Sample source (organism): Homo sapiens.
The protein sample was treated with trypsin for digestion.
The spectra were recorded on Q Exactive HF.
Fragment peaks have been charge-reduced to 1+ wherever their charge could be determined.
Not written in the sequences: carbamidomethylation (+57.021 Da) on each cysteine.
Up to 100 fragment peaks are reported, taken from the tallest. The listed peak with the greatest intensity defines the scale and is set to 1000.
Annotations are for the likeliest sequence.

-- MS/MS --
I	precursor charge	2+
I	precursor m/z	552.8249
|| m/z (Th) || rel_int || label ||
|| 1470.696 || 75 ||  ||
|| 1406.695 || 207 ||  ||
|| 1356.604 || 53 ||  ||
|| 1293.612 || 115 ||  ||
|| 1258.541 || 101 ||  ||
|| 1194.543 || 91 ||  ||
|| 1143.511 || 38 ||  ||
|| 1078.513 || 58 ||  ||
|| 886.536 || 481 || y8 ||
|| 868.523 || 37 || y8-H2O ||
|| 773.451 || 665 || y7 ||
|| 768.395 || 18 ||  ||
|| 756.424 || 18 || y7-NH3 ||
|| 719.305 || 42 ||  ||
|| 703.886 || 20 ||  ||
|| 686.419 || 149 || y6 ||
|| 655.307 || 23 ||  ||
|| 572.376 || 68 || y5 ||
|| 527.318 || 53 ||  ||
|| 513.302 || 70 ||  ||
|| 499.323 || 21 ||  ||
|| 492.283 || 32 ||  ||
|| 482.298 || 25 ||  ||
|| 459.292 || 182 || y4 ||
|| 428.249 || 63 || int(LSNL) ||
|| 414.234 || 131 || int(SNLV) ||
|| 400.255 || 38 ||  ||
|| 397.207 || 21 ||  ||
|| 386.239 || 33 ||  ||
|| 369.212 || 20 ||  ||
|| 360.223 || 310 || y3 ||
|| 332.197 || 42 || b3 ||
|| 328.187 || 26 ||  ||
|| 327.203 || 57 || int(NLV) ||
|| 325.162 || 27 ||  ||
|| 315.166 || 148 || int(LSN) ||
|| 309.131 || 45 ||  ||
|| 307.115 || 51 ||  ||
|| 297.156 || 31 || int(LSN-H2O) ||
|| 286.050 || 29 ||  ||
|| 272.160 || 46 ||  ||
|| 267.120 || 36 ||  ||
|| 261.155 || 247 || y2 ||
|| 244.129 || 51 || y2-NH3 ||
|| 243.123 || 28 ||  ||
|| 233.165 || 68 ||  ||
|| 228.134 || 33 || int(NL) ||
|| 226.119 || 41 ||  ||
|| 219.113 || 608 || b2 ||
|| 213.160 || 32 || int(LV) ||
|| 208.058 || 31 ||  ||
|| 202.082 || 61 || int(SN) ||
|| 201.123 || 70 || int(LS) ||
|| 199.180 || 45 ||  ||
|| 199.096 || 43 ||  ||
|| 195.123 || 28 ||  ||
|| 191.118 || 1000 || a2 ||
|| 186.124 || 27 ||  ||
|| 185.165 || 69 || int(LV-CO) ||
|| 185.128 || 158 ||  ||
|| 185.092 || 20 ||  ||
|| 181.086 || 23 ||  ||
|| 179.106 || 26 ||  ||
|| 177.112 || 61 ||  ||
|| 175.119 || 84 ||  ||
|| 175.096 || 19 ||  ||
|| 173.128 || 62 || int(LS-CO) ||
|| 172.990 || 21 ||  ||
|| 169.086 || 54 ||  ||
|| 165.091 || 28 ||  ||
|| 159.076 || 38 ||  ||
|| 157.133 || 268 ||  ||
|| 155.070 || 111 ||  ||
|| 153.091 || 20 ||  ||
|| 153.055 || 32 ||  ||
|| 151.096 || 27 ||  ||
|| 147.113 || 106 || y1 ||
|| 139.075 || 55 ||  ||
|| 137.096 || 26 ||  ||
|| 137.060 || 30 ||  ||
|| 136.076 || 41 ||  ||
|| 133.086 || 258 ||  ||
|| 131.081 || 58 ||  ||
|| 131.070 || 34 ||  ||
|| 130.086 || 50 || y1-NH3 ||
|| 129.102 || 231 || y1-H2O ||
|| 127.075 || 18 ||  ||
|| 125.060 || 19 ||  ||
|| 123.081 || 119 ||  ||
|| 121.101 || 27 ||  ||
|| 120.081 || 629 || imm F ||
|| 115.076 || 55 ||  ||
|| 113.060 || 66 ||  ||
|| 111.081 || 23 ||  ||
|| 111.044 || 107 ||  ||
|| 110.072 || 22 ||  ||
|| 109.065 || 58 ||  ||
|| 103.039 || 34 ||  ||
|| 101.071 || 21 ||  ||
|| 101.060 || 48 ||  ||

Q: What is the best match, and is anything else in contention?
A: AFLSNLVVNK
ID confidence: 0.99
Close rivals: none close

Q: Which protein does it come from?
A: 26S proteasome non-ATPase regulatory subunit 12 (PSMD12, O00232), residues 391 to 400.

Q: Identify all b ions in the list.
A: b2 and b3.